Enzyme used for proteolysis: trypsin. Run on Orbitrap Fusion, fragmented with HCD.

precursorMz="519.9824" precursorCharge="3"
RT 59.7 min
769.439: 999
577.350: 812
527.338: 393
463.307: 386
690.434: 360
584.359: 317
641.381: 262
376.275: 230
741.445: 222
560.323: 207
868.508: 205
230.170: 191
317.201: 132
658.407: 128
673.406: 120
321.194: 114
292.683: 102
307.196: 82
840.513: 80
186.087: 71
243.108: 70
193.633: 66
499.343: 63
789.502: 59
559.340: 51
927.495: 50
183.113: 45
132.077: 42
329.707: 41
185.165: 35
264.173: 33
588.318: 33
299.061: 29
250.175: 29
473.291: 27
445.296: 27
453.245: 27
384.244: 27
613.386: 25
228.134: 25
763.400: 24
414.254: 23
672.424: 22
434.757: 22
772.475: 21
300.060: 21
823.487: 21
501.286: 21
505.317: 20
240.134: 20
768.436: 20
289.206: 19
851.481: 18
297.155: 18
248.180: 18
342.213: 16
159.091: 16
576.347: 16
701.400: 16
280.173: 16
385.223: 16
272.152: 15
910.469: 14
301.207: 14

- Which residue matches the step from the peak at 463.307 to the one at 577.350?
  Gap 114.043: asparagine (N), residue mass 114.043.

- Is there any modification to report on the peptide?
  Yes, it has a TMT 6/10/11-plex tag on the N-terminus and a TMT 6/10/11-plex tag on K11.

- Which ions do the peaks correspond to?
  y1+ +K[+229.1629] 376.275 | y2+ +S 463.307 | y3+ +N 577.350 | y4+ +L 690.434 | y5+ +V 789.502 | b1+ +[+229.1629]-S 317.201 | b2+ +P 414.254 | b3+ +L 527.338 | b4+ +G 584.359 | b5+ +G 641.381 | b6+ +Q 769.439 | b7+ +V 868.508 | y2-H2O+ 445.296 | y3-H2O+ 559.340 | y3-NH3+ 560.323 | y3-H2O++ 280.173 | y4-H2O+ 672.424 | y4-NH3+ 673.406 | y5-NH3+ 772.475 | b7-NH3+ 851.481 | a1+ 289.206 | a3+ 499.343 | a5+ 613.386 | a6+ 741.445 | a7+ 840.513 | int. GQ 186.087 | int. QV 228.134 | int. GGQ 243.108 | int. PLGGQ 453.245 | tag ion 230.170

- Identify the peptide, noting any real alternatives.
  [+229.1629]-SPLGGQVLNSK[+229.1629], probability 0.99

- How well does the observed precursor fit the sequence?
  Theoretical m/z 519.9837; mass error -2.4 ppm.

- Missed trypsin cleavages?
  None were missed.

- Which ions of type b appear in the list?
  b1, b2, b3, b4, b5, b6 and b7.

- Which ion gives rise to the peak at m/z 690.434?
  m/z 690.434, ion y4+, the last 4 residues (LNSK), charge 1+.